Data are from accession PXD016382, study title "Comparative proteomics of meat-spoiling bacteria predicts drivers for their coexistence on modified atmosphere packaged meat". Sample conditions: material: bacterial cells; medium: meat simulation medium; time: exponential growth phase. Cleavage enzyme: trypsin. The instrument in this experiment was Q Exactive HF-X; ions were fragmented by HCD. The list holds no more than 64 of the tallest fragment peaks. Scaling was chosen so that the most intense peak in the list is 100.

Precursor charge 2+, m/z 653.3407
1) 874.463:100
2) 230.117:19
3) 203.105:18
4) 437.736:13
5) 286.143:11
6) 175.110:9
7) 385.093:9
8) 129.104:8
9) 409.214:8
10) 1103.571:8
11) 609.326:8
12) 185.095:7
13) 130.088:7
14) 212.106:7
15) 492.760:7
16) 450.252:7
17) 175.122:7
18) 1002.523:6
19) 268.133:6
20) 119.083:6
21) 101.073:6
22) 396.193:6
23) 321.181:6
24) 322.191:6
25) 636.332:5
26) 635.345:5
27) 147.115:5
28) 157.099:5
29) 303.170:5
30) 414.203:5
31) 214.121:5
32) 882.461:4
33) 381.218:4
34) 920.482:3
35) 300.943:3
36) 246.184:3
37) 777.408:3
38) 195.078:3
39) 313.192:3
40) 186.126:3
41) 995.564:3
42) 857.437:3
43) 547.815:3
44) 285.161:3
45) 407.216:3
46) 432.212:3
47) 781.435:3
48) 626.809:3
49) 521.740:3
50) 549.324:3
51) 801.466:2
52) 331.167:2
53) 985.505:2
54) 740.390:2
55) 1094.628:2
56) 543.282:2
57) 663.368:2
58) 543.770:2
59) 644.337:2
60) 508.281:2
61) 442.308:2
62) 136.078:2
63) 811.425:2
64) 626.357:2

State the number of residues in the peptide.
A total of 11 residues.

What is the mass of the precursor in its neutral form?
1304.667 Da, the result of (m/z minus 1.00728) times 2.

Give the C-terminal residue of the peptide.
Arginine, R.

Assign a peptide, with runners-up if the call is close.
TTTQPNNVQFR
How sure: 0.99

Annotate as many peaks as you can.
immonium Q (101.07) | a2 (175.11) | y1 (175.12) | b2-H2O (185.10) | NV-CO internal (186.13) | b2 (203.11) | PN internal (212.11) | NV internal (214.12) | TQ internal (230.12) | b3-H2O (286.14) | y2 (322.19) | TTQ internal (331.17) | b4-H2O (414.20) | b4 (432.21) | y7 2+ (437.74) | y3 (450.25) | y9-H2O 2+ (543.28) | y4 (549.32) | prec-H2O 2+ (644.34) | y5 (663.37) | y6 (777.41) | y7-NH3 (857.44) | y7 (874.46) | y8-NH3 (985.51) | y8 (1002.52) | y9 (1103.57)

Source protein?
N-acetylmuramoyl-L-alanine amidase (KII88_07895, A0AB35G1H4, Leuconostoc gelidum), residues 36 to 46.

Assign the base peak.
m/z 874.463, ion y7, the last 7 residues (PNNVQFR), charge 1+.

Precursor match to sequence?
The mass error is +14.9 ppm, as the calculated m/z is 653.3309.

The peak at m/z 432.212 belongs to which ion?
The signal at m/z 432.212 corresponds to b4, namely the first 4 residues (TTTQ), charge 1+.